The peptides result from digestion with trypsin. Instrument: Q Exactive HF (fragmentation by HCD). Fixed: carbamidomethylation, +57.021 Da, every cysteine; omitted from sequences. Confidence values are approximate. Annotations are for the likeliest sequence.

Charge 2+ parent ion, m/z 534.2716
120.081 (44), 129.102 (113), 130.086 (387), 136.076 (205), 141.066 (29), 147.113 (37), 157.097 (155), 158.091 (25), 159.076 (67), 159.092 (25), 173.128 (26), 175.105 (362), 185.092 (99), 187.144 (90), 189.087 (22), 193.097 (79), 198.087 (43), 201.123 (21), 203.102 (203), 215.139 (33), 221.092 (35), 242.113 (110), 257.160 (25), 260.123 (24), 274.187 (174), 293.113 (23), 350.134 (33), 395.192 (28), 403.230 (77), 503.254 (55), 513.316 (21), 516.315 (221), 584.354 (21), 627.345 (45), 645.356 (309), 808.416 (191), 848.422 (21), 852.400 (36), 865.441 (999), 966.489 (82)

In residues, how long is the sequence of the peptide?
Its length is 9 residues.

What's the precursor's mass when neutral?
M = (m/z − 1.00728) × 2 = 1066.529 Da.

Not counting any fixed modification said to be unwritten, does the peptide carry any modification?
No, none.

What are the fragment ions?
274.19 -> y2, 403.23 -> y3, 516.32 -> y4, 645.36 -> y5, 808.42 -> y6, 865.44 -> y7, 966.49 -> y8, 203.10 -> b2, 260.12 -> b3, 158.09 -> y1-NH3, 257.16 -> y2-NH3, 627.35 -> y5-H2O, 848.42 -> y7-NH3, 185.09 -> b2-H2O, 242.11 -> b3-H2O, 175.11 -> a2, 141.07 -> internal-TG-H2O, 159.08 -> internal-TG, 193.10 -> internal-GY-CO, 221.09 -> internal-GY, 293.11 -> internal-YE, 350.13 -> internal-GYE, 136.08 -> Imm-Y

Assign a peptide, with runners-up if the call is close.
#1 TTGYELEVR: 99%